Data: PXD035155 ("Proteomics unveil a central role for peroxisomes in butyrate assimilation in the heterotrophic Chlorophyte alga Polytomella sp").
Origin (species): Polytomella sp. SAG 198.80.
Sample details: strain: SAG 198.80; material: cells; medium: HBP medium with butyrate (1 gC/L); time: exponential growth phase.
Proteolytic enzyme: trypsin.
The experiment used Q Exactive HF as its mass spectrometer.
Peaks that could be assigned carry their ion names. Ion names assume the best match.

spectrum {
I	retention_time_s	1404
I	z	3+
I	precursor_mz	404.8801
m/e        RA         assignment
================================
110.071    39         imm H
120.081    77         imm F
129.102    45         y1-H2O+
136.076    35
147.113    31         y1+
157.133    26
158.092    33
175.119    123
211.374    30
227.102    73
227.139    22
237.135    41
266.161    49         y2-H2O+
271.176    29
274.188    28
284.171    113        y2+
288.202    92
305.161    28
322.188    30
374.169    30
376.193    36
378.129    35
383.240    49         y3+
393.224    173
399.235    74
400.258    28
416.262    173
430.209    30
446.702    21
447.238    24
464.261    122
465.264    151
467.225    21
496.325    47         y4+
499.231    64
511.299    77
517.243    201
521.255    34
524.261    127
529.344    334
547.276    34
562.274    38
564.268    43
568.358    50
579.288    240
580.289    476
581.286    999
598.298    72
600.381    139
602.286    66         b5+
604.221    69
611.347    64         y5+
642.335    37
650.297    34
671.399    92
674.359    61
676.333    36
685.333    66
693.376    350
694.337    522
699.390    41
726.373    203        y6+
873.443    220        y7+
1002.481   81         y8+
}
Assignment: IPEFN(deam)DLVHK
Match confidence: 90%
Modified residues: deamidation on N5; Share of listed intensity explained: 16%; Cleavages seen: 8 of 9; Stretches of unproven order: I1-P2